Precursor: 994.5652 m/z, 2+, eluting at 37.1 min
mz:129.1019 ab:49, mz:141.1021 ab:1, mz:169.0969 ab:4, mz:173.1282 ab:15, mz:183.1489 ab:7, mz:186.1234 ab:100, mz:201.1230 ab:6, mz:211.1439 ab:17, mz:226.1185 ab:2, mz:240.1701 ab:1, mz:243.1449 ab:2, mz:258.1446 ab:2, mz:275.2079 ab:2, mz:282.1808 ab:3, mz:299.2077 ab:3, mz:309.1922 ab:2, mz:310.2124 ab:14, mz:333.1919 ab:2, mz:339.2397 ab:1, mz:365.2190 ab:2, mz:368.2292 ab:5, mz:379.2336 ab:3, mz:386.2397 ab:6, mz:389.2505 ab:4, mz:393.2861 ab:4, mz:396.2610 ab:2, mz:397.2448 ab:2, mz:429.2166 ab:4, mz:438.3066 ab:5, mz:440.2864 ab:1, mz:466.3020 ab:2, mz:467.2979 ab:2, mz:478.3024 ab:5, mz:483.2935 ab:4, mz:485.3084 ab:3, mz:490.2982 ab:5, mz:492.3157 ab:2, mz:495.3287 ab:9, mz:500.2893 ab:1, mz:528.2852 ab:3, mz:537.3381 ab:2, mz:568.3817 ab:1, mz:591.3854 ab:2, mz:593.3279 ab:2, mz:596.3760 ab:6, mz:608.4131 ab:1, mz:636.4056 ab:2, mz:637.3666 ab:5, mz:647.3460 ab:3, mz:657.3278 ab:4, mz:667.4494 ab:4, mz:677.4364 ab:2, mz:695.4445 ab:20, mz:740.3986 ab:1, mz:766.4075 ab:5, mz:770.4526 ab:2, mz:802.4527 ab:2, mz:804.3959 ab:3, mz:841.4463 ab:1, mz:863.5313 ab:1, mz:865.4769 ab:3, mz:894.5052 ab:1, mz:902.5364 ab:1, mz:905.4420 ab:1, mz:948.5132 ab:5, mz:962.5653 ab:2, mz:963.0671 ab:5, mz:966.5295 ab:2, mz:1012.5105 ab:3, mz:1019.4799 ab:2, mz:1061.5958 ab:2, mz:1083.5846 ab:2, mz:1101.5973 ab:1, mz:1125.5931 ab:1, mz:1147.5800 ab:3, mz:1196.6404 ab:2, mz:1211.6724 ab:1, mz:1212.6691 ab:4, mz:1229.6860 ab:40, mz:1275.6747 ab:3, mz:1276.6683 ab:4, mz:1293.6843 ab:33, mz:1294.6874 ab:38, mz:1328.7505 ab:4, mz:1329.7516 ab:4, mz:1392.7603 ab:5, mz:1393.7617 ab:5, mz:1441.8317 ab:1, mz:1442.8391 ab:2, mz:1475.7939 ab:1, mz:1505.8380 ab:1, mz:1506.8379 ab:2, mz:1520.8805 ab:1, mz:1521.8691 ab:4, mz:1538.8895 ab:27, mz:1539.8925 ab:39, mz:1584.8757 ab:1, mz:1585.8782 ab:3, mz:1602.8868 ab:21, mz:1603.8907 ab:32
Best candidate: SIGKPLVPAIM[Oxidation]VEFTNKK - almost certain
PTMs: oxidation on M11; Formula: C91H154N22O25S; Monoisotopic mass: 1987.1176 Da; Precursor mass error: -0.9 ppm; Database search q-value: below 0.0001; Measured neutral mass: 1987.116 Da; Order not shown by the fragments: S1-I2
Annotation: 129.1019: y1-H2O, 173.1282: a2, 201.1230: b2, 258.1446: b3, 275.2079: y2, 282.1808: int PAI, 299.2077: int IGK, 310.2124: int PLV, 339.2397: int KPL, 368.2292: b4-H2O, 386.2397: b4, 389.2505: y3, 396.2610: int IGKP, 429.2166: int PAIM[Oxidation], 438.3066: int KPLV, 478.3024: int PLVPA, 483.2935: b5, 490.2982: y4, 528.2852: int PAIM[Oxidation]V, 568.3817: a6, 591.3854: int PLVPAI, 596.3760: b6, 637.3666: y5, 647.3460: y11^2+, 657.3278: int PAIM[Oxidation]VE, 667.4494: a7, 677.4364: b7-H2O, 695.4445: b7, 766.4075: y6, 863.5313: b9, 865.4769: y7, 894.5052: y16^2+, 948.5132: y8-CH4SO, 962.5653: prec-CH4SO^2+, 1012.5105: y8, 1061.5958: y9-CH4SO, 1125.5931: y9, 1196.6404: y10, 1229.6860: y11-CH4SO, 1275.6747: y11-H2O, 1276.6683: y11-NH3, 1293.6843: y11, 1294.6874: y11 M+1, 1328.7505: y12-CH4SO, 1329.7516: y12-CH4SO M+1, 1392.7603: y12, 1393.7617: y12 M+1, 1441.8317: y13-CH4SO, 1442.8391: y13-CH4SO M+1, 1505.8380: y13, 1538.8895: y14-CH4SO, 1539.8925: y14-CH4SO M+1, 1584.8757: y14-H2O, 1585.8782: y14-NH3, 1602.8868: y14, 1603.8907: y14 M+1

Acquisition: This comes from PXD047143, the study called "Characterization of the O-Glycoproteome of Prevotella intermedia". Organism: Prevotella intermedia ATCC 25611 = DSM 20706. The sample: strain: ATCC 25611. The peptides come from proteins digested with trypsin. Acquisition was done on Orbitrap Fusion Lumos.